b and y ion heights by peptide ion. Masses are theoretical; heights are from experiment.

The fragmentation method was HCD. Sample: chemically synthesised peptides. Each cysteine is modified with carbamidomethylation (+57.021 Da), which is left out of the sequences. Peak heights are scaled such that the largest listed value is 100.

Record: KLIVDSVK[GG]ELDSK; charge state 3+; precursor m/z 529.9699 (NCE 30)
<peaks>
147.113 -> 15 "y1"
234.145 -> 100 "y2"
242.186 -> 8 "b2"
349.172 -> 26 "y3"
355.270 -> 14 "b3"
417.222 -> 34 "y6 2+"
454.339 -> 15 "b4"
462.256 -> 29 "y4"
466.756 -> 8 "y7 2+"
499.306 -> 5 "b8 2+"
510.272 -> 39 "y8 2+"
563.827 -> 3 "b9 2+"
567.786 -> 7 "y9 2+"
569.366 -> 24 "b5"
591.298 -> 65 "y5"
617.320 -> 18 "y10 2+"
620.369 -> 3 "b10 2+"
656.398 -> 41 "b6"
673.862 -> 11 "y11 2+"
677.882 -> 6 "b11 2+"
730.404 -> 6 "y12 2+"
755.466 -> 35 "b7"
833.436 -> 66 "y6"
932.505 -> 3 "y7"
997.604 -> 4 "b8"
1019.537 -> 4 "y8"
1134.564 -> 11 "y9"
1233.632 -> 5 "y10"
</peaks>

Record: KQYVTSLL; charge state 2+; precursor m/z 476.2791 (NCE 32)
<peaks>
132.102 -> 100 "y1"
245.186 -> 27 "y2"
257.161 -> 8 "b2"
310.674 -> 1 "b5 2+"
420.224 -> 16 "b3"
433.266 -> 2 "y4"
519.293 -> 21 "b4"
620.340 -> 13 "b5"
707.372 -> 72 "b6"
820.456 -> 32 "b7"
</peaks>

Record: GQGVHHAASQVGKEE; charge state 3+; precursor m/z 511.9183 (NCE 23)
<peaks>
186.087 -> 20 "b2"
344.170 -> 10 "b7 2+"
379.688 -> 30 "b8 2+"
423.204 -> 10 "b9 2+"
462.219 -> 40 "y4"
487.234 -> 30 "b10 2+"
536.768 -> 30 "b11 2+"
561.288 -> 30 "y5"
596.789 -> 10 "y11 2+"
674.834 -> 100 "y13 2+"
776.378 -> 20 "y7"
</peaks>

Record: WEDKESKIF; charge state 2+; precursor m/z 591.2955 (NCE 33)
<peaks>
166.086 -> 100 "y1"
279.170 -> 50 "y2"
316.129 -> 41 "b2"
407.265 -> 9 "y3"
431.156 -> 9 "b3"
452.214 -> 36 "b7 2+"
494.297 -> 18 "y4"
508.756 -> 68 "b8 2+"
559.251 -> 9 "b4"
623.340 -> 18 "y5"
688.294 -> 45 "b5"
751.435 -> 23 "y6"
775.326 -> 32 "b6"
866.462 -> 55 "y7"
903.421 -> 77 "b7"
995.504 -> 32 "y8"
1016.505 -> 14 "b8"
</peaks>

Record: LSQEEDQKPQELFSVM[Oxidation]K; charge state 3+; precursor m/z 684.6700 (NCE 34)
<peaks>
147.113 -> 29 "y1"
201.123 -> 34 "b2"
294.148 -> 80 "y2"
314.162 -> 3 "y5 2+"
329.182 -> 6 "b3"
393.217 -> 18 "y3"
458.225 -> 9 "b4"
480.249 -> 44 "y4"
547.781 -> 24 "y9 2+"
611.829 -> 20 "y10 2+"
627.317 -> 45 "y5"
656.804 -> 2 "b11 2+"
675.858 -> 15 "y11 2+"
713.346 -> 2 "b12 2+"
733.371 -> 14 "y12 2+"
797.893 -> 17 "y13 2+"
862.414 -> 23 "y14 2+"
869.444 -> 16 "y7"
926.443 -> 4 "y15 2+"
958.448 -> 2 "b8"
969.959 -> 12 "y16 2+"
997.502 -> 6 "y8"
1094.555 -> 100 "y9"
1222.650 -> 9 "y10"
1465.736 -> 2 "y12"
</peaks>

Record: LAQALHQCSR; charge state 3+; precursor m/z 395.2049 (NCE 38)
<peaks>
175.119 -> 25 "y1"
185.128 -> 14 "b2"
262.151 -> 14 "y2"
313.187 -> 7 "b3"
344.153 -> 73 "y5 2+"
400.695 -> 8 "y6 2+"
422.182 -> 44 "y3"
436.214 -> 5 "y7 2+"
550.240 -> 100 "y4"
687.299 -> 76 "y5"
800.383 -> 28 "y6"
871.420 -> 28 "y7"
</peaks>

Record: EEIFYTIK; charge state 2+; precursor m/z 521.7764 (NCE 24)
<peaks>
147.113 -> 10 "y1"
259.092 -> 20 "b2"
260.197 -> 7 "y2"
336.192 -> 6 "y5 2+"
361.245 -> 33 "y3"
372.177 -> 3 "b3"
392.734 -> 26 "y6 2+"
524.308 -> 69 "y4"
671.376 -> 100 "y5"
784.460 -> 38 "y6"
913.503 -> 2 "y7"
</peaks>

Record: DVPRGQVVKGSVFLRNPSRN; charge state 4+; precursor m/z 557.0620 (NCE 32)
<peaks>
133.061 -> 13 "y1"
215.103 -> 7 "b2"
327.172 -> 4 "b6 2+"
376.706 -> 4 "b7 2+"
458.925 -> 13 "y12 3+"
473.247 -> 4 "y4"
491.948 -> 2 "y13 3+"
502.275 -> 4 "y8 2+"
551.809 -> 4 "y9 2+"
587.290 -> 4 "y5"
595.325 -> 9 "y10 2+"
623.836 -> 89 "y11 2+"
653.337 -> 15 "b6"
671.048 -> 100 "y18 3+"
687.884 -> 65 "y12 2+"
737.418 -> 17 "y13 2+"
752.405 -> 24 "b7"
786.952 -> 2 "y14 2+"
851.473 -> 15 "b8"
</peaks>

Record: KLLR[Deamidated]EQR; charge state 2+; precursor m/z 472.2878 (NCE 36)
<peaks>
175.119 -> 50 "y1"
242.186 -> 19 "b2"
303.178 -> 100 "y2"
355.270 -> 14 "b3"
432.220 -> 86 "y3"
589.305 -> 21 "y4"
702.389 -> 60 "y5"
815.473 -> 33 "y6"
</peaks>

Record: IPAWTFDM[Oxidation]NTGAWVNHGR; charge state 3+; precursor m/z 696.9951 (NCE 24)
<peaks>
175.119 -> 29 "y1"
211.144 -> 44 "b2"
232.140 -> 12 "y2"
282.181 -> 21 "b3"
369.199 -> 9 "y3"
384.699 -> 41 "y6 2+"
420.217 -> 18 "y7 2+"
448.728 -> 18 "y8 2+"
468.261 -> 15 "b4"
483.242 -> 47 "y4"
499.252 -> 12 "y9 2+"
556.273 -> 9 "y10 2+"
582.311 -> 41 "y5"
629.791 -> 21 "y11 2+"
687.304 -> 12 "y12 2+"
716.377 -> 9 "b6"
760.839 -> 41 "y13 2+"
768.390 -> 50 "y6"
811.362 -> 100 "y14 2+"
831.404 -> 15 "b7"
839.427 -> 26 "y7"
896.449 -> 56 "y8"
904.402 -> 65 "y15 2+"
939.921 -> 79 "y16 2+"
1111.539 -> 9 "y10"
1193.530 -> 9 "b10"
1321.588 -> 12 "b12"
</peaks>

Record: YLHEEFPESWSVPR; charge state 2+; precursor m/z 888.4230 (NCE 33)
<peaks>
175.119 -> 9 "y1"
272.172 -> 27 "y2"
371.240 -> 5 "y3"
414.214 -> 61 "b3"
458.272 -> 9 "y4"
543.256 -> 19 "b4"
672.299 -> 26 "b5"
731.383 -> 21 "y6"
750.349 -> 63 "y12 2+"
806.891 -> 2 "y13 2+"
819.367 -> 15 "b6"
860.426 -> 7 "y7"
957.479 -> 100 "y8"
1104.547 -> 47 "y9"
1233.590 -> 51 "y10"
1362.632 -> 51 "y11"
1499.691 -> 11 "y12"
</peaks>

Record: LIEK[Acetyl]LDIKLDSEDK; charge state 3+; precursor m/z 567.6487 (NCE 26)
<peaks>
147.113 -> 3 "y1"
227.175 -> 12 "b2"
262.140 -> 4 "y2"
417.714 -> 2 "y7 2+"
474.256 -> 9 "y8 2+"
478.214 -> 4 "y4"
526.324 -> 2 "b4"
531.769 -> 2 "y9 2+"
588.311 -> 4 "y10 2+"
593.241 -> 2 "y5"
673.364 -> 13 "y11 2+"
706.325 -> 4 "y6"
737.885 -> 100 "y12 2+"
754.435 -> 2 "b6"
794.427 -> 24 "y13 2+"
834.420 -> 2 "y7"
947.504 -> 2 "y8"
1062.531 -> 3 "y9"
1175.615 -> 2 "y10"
</peaks>